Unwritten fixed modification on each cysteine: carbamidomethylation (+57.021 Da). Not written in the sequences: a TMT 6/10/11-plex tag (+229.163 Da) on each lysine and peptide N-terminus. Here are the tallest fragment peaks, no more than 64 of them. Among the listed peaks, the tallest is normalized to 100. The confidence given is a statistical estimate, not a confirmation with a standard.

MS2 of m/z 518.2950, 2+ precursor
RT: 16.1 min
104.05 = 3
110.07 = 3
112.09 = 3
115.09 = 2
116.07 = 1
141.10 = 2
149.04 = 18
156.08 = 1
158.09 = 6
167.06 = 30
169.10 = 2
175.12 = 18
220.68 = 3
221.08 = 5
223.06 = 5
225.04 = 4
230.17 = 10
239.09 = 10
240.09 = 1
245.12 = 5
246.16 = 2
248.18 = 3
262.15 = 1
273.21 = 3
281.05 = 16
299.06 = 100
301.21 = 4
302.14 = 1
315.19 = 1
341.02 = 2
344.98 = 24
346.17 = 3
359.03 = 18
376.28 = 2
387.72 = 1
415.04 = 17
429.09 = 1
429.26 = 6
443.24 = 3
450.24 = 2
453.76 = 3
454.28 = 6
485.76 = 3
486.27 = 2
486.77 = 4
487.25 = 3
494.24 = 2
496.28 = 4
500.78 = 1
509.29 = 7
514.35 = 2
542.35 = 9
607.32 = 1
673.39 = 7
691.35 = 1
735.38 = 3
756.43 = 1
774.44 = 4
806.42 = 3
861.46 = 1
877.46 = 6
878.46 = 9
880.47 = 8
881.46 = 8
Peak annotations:
m/z 175.12: y(1) +R
m/z 262.15: y(2) +S
m/z 494.24: y(4) +MT
m/z 607.32: y(5) +I
m/z 735.38: y(6) +Q
m/z 301.21: b(1) +A
m/z 429.26: b(2) +Q
m/z 542.35: b(3) +I
m/z 673.39: b(4) +M
m/z 774.44: b(5) +T
m/z 861.46: b(6) +S
m/z 158.09: y(1)-17
m/z 245.12: y(2)-17
m/z 346.17: y(3)-17
m/z 756.43: b(5)-18
m/z 273.21: a(1)
m/z 514.35: a(3)
m/z 509.29: parent-18^2
m/z 104.05: imm. M
m/z 112.09: imm. R-17
m/z 230.17: tag ion
Peptide matches:
1) AQIMTSR (70%)
2) AQLMTSR (25%)
Observed mass: 1034.575 Da

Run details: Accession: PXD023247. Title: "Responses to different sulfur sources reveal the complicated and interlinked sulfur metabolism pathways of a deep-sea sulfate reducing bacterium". The sample was obtained from Oceanidesulfovibrio marinus. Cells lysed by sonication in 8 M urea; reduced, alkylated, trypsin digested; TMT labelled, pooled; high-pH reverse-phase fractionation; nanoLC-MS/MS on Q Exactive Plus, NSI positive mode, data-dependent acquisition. Enzyme used for proteolysis: trypsin. Peptides were fragmented with HCD and the spectra were recorded on Q Exactive Plus.